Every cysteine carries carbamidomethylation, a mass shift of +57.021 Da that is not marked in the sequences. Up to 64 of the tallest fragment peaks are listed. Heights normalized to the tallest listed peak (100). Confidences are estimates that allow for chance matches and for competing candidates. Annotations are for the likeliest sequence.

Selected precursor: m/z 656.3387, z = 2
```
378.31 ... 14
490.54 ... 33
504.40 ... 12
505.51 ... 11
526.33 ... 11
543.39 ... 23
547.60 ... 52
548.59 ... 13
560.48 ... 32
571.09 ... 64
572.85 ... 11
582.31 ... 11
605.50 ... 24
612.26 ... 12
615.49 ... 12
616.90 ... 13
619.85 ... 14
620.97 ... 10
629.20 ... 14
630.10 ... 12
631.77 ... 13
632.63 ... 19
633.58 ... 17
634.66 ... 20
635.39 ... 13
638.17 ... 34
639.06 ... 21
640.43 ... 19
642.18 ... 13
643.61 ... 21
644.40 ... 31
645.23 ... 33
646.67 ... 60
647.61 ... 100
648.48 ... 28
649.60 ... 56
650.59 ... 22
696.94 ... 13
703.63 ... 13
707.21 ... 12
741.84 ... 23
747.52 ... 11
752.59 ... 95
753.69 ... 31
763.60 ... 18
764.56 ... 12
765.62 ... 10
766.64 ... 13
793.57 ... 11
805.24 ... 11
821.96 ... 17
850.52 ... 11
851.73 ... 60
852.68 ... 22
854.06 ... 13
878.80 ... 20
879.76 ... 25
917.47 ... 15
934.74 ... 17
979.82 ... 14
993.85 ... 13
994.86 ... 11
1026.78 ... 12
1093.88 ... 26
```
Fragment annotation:
mz,ion
378.31,y4
605.50,y6
752.59,y7
851.73,y8
979.82,y9
490.54,y9++
1093.88,y10
547.60,y10++
560.48,b5
934.74,b8
543.39,b5-NH3
647.61,precursor-H2O++
753.69,y7 iso1
852.68,y8 iso1
Assignment: AFNQVFNISGSK (99%)
Modifications: none
Monoisotopic mass: 1310.6619 Da
Neutral mass: 1310.663 Da
Residues the ladder does not order: A1-F2, N7-I8, S9-K12

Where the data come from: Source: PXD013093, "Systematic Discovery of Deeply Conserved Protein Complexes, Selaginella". In terms of species, the sample is from Selaginella moellendorffii. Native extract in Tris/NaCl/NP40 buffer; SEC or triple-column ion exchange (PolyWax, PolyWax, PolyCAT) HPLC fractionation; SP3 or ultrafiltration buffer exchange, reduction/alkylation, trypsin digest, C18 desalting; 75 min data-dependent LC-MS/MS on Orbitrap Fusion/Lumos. Recorded for this sample: run type: fraction series; material: green tissue; extract: native protein extract, size exclusion chromatography; fraction: SEC fraction 30. The digest was prepared with trypsin. The peptides were measured on Orbitrap Fusion Lumos. The fragment scans are low resolution (about ±0.5 m/z).